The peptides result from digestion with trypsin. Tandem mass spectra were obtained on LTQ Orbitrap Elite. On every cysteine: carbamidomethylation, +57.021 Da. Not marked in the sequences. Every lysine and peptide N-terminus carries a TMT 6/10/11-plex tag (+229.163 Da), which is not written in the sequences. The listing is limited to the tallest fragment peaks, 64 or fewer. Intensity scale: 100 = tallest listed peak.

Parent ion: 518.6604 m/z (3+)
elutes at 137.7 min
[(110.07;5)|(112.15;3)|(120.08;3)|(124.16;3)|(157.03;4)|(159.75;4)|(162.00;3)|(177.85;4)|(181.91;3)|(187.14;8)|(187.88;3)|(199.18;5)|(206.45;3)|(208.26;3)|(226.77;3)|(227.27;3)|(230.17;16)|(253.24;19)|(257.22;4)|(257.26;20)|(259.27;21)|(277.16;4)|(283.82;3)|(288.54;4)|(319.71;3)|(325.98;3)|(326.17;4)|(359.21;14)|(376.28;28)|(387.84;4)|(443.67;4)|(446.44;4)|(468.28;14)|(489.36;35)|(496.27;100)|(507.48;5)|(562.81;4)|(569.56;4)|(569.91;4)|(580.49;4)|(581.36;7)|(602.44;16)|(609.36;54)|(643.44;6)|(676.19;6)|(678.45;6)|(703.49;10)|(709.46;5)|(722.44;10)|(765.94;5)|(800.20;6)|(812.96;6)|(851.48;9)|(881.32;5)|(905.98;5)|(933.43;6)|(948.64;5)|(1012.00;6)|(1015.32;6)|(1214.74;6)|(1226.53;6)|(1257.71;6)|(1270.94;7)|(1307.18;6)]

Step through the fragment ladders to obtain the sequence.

Precursor m/z = 518.6604, charge = 3+, neutral mass = 1552.959 Da.

y-ion series, C-terminus onward, starting at 19.018 (water plus a proton):
y1 376.28: +357.26 = K(+229.16)
y2 489.36: +113.08 = L/I
y3 602.44: +113.08 = L/I
y4 703.49: +101.05 = T
MH+ exceeds the last y ion by 850.48, corresponding to an unread stretch

b ladder as read from the N-terminus, with a proton (1.007) as the base:
b1 359.21: +358.20 = E with the terminal +229.16
b2 496.27: +137.06 = H
b3 609.36: +113.09 = L/I
b4 722.44: +113.08 = L/I
b5 851.48: +129.04 = E

The matched peptide is EHLIETLLK, calculated mass 1552.959 Da. Note that the steps do not separate L from I.

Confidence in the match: firm, 99%
Peak identities:
imm H 110.07
tag ion 230.17
b1 359.21
y1 376.28
a2 468.28
y2 489.36
b2 496.27
a3 581.36
y3 602.44
b3 609.36
y4 703.49
b4 722.44
b5 851.48